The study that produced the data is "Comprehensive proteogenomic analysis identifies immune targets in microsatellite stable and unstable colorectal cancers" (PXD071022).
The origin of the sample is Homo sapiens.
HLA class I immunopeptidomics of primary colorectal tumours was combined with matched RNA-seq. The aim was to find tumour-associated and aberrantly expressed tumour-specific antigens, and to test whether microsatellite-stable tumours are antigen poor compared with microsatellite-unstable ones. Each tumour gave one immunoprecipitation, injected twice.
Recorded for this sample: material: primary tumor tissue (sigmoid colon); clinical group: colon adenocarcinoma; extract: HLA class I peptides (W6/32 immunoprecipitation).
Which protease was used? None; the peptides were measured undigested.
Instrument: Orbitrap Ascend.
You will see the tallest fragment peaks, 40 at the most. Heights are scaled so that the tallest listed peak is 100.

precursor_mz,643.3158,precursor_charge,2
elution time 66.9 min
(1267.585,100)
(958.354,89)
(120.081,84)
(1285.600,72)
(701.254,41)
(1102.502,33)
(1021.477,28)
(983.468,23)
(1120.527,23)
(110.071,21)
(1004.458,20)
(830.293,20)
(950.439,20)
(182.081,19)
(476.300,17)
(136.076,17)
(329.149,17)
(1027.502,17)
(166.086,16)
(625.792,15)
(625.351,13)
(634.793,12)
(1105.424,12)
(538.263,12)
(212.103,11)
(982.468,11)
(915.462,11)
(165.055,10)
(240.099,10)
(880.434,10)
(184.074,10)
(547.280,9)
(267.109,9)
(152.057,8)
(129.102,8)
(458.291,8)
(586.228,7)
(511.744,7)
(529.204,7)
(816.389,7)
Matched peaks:
y1 166.09
b8 950.44
b9 1021.48
b10 1120.53
b9-NH3 1004.46
parent-NH3^2 634.79
imm F 120.08
Peptide call: KFKDMNADAVF
How sure: probable, 90%
Molecular formula: C58H88N14O17S | Monoisotopic mass: 1284.6173 Da | Intensity explained: 23% | Protein: Bifunctional 3'-phosphoadenosine 5'-phosphosulfate synthase 1 (PAPSS1, O43252) | Position in protein: 406-416 | Precursor neutral mass: 1284.617 Da | Residues whose order the peaks leave open: K1-D8
Probable co-eluting peptide: HEFDGDEQFY, 2+, precursor 643.75. Ions: y1 182.08, b2 267.11, y2 329.15, b4 529.20, b5 586.23, b6 701.25, b7 830.29, b8 958.35, b9 1105.42